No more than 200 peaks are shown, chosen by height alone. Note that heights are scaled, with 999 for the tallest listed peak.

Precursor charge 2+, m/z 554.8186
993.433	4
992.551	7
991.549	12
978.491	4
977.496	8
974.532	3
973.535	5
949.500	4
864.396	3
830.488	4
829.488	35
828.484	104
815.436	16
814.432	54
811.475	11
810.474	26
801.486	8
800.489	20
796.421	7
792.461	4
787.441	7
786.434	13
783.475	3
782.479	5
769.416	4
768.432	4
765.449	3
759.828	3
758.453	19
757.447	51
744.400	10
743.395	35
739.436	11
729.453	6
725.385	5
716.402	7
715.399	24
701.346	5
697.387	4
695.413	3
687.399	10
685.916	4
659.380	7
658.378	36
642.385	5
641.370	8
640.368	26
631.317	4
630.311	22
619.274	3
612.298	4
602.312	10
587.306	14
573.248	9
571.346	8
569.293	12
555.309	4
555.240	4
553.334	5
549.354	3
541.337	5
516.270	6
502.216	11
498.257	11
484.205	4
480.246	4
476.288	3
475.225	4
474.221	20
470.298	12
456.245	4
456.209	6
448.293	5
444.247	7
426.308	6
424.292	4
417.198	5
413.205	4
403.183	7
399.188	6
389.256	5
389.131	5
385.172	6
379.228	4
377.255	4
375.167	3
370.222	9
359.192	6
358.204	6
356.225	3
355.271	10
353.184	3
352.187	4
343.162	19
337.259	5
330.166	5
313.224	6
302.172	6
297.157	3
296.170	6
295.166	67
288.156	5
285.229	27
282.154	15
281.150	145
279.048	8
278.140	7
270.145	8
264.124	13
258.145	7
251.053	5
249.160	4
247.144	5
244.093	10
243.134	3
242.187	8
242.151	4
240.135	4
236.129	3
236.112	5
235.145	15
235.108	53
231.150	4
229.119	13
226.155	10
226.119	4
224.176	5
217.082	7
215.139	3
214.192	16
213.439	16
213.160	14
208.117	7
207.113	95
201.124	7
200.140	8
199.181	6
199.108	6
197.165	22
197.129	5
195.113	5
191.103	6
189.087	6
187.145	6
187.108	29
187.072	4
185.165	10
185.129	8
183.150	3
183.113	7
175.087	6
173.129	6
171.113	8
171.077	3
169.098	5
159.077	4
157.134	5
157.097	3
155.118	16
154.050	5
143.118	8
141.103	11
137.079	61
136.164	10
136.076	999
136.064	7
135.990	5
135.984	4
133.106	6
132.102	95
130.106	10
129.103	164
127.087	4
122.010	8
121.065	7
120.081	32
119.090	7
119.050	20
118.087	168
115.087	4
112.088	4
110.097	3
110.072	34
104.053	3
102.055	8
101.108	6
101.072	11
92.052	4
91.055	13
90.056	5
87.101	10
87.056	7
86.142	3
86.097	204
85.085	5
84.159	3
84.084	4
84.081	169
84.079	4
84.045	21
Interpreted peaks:
- 84.081: imm K-NH3
- 85.085: imm K-NH3 M+1
- 86.097: imm L/I
- 87.101: imm L/I M+1
- 101.108: a1
- 118.087: y1
- 119.090: y1 M+1
- 136.076: imm Y
- 137.079: imm Y M+1
- 143.118: internal VA-CO
- 169.098: internal SV-H2O
- 171.077: internal TS-H2O
- 171.113: internal VA
- 187.108: internal SV
- 189.087: internal TS
- 201.124: internal LD-CO
- 207.113: internal AY-CO
- 208.117: internal AY-CO M+1
- 214.192: a2
- 217.082: internal DT
- 224.176: b2-H2O
- 229.119: internal LD
- 235.108: internal AY
- 236.112: internal AY M+1
- 240.135: internal SVA-H2O
- 242.187: b2
- 258.145: internal SVA
- 270.145: internal TSV-H2O
- 281.150: y2
- 282.154: y2 M+1
- 288.156: internal TSV
- 330.166: internal LDT
- 337.259: b3-H2O
- 352.187: y3
- 355.271: b3
- 359.192: internal TSVA
- 370.222: b7-H2O^2+
- 379.228: b7^2+
- 403.183: internal DTSV
- 417.198: internal LDTS
- 470.298: b4
- 571.346: b5
- 640.368: b6-H2O
- 641.370: b6-H2O M+1
- 658.378: b6
- 659.380: b6 M+1
- 729.453: a7
- 739.436: b7-H2O
- 757.447: b7
- 758.453: b7 M+1
- 800.489: a8
- 801.486: a8 M+1
- 810.474: b8-H2O
- 811.475: b8-H2O M+1
- 828.484: b8
- 829.488: b8 M+1
- 830.488: b8 M+2
- 973.535: b9-H2O
- 974.532: b9-H2O M+1
- 991.549: b9
- 992.551: b9 M+1
Leading candidate: KILDTSVAYV - 99%
Molecular formula: C51H85N11O16; Mass error: +4.6 ppm; Share of listed intensity explained: 64%; Bond coverage: 8 of 9; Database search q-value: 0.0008; Protein's organism: Homo sapiens; Residues the ladder does not order: K1-I2

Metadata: Species: Homo sapiens. Sample conditions: strain: HAP1; material: cultured cells; extract: HLA class I immunopeptides (W6/32 immunoprecipitation). Undigested sample; no protease applied. Acquisition details: instrument Q Exactive HF, fragmentation HCD.